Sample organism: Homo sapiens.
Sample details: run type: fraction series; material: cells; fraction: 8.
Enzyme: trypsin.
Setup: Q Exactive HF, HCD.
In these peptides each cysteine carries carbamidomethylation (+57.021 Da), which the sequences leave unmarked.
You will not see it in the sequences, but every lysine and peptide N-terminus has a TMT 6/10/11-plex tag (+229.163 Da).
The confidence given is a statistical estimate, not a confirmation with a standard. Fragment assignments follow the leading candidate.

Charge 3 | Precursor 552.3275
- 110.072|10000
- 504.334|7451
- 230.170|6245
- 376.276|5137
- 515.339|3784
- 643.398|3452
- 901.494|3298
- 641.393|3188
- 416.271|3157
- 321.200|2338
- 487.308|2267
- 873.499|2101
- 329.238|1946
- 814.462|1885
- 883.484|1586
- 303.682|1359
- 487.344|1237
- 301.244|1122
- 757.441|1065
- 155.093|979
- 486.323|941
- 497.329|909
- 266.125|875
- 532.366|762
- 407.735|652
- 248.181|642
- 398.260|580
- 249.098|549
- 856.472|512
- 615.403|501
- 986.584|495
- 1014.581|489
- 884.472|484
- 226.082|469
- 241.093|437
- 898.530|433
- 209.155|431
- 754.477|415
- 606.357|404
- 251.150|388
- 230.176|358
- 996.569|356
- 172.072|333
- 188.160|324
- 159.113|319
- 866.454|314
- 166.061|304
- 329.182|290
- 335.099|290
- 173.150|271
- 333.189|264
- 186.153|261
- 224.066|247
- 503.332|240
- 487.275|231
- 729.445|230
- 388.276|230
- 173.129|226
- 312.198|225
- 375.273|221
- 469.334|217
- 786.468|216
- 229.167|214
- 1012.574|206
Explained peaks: 376.276 y(1) +K, 504.334 y(2) +Q, 641.393 y(3) +H, 321.200 y(3)(2+), 754.477 y(4) +I, 898.530 y(6) +GS, 1012.574 y(7) +N, 329.238 b(1) +V, 416.271 b(2) +S, 515.339 b(3) +V, 643.398 b(4) +Q, 757.441 b(5) +N, 814.462 b(6) +G, 901.494 b(7) +S, 1014.581 b(8) +I, 486.323 y(2)-H2O, 487.308 y(2)-NH3, 398.260 b(2)-H2O, 497.329 b(3)-H2O, 883.484 b(7)-H2O, 884.472 b(7)-NH3, 996.569 b(8)-H2O, 301.244 a(1), 388.276 a(2), 487.344 a(3), 615.403 a(4), 729.445 a(5), 786.468 a(6), 873.499 a(7), 986.584 a(8), 172.072 int NG, 251.150 int IH, 266.125 int HQ, 110.072 immonium H, 230.170 intact tag
ID: VSVQNGSIHQK
How sure: 99%
Modifications: only the fixed ones; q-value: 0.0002; Organism: Homo sapiens; Order not shown by the fragments: none